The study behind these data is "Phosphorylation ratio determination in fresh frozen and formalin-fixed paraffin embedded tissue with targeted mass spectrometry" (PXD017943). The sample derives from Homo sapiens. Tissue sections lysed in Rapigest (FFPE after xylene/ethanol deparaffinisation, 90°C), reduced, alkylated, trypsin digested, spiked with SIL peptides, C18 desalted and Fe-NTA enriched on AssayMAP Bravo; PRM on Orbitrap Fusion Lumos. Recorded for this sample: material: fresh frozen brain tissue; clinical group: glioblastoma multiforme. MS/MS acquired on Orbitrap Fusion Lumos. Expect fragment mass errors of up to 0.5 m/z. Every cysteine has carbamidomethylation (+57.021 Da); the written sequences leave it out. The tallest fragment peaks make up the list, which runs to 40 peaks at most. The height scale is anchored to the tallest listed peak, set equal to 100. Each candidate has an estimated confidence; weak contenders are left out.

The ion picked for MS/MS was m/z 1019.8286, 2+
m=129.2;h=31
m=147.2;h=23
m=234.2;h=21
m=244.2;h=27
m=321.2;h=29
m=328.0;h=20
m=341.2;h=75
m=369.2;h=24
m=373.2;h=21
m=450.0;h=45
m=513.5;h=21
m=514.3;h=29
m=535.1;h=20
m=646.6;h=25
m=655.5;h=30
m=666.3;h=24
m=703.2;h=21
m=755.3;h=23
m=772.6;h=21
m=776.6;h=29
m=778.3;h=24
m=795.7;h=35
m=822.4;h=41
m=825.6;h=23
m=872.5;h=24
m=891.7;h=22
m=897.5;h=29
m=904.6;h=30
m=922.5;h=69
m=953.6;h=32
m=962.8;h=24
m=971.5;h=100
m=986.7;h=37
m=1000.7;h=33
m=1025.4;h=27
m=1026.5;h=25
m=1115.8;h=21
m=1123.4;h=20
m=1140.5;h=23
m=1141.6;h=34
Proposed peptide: AES[Phospho]CGS[Phospho]FDETESEESSK (high, 95%)
Modified residues: phosphorylation on S3 and phosphorylation on S6
Formula: C73H113N19O43P2S
Calculated mass: 2037.6436 Da
Source protein: Sorting nexin-24 (SNX24, Q9Y343)
Protein positions: 111-127
Measured neutral mass: 2037.643 Da
Order not fixed by the main ion series: A1-F7, E9-E11, S12-E13
Peaks accounted for: y4 450.0, y1-H2O 129.2, y3 321.2, y9 1025.4, y6 666.3, y7-NH3 778.3, y1 147.2, y10 1140.5, y2 234.2, y9²⁺ 513.5, y10-NH3 1123.4